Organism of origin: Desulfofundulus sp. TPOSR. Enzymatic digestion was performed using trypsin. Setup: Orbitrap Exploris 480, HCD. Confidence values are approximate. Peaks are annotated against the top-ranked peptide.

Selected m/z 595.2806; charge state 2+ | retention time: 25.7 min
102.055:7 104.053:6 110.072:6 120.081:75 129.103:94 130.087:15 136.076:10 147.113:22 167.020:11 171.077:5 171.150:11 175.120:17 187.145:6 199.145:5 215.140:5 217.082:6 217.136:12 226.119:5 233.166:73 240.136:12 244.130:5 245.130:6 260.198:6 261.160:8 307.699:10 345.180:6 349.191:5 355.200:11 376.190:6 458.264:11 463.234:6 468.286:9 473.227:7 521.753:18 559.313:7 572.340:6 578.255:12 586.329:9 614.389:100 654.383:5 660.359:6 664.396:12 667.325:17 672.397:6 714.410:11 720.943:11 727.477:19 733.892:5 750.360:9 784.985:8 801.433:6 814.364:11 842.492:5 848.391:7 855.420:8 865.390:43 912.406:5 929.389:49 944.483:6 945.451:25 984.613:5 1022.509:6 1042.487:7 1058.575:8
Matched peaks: y1 (147.113), y3 (349.191), y4 (463.234), y6 (667.325), y7 (814.364), y8 (929.389), y9 (1042.487), b2 (261.160), b3 (376.190), b8 (912.406), y1-H2O (129.103), y1-NH3 (130.087), y7-CH4SO (750.360), y8-CH4SO (865.390), b8-CH4SO (848.391), a2 (233.166), immonium M (104.053), immonium F (120.081)
Match: FIDM[Oxidation]GFNAMK
Conf.: highly likely
Modified residues: oxidation on M4 | Monoisotopic mass: 1188.5308 Da | Explained intensity: 48% | Bond coverage: 8 of 9 | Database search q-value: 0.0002 | Protein: Mandelate racemase/muconate lactonizing enzyme family protein (GFC01_00335, A0A6N7ILC9) | Location: 164-173 | Neutral mass: 1188.547 Da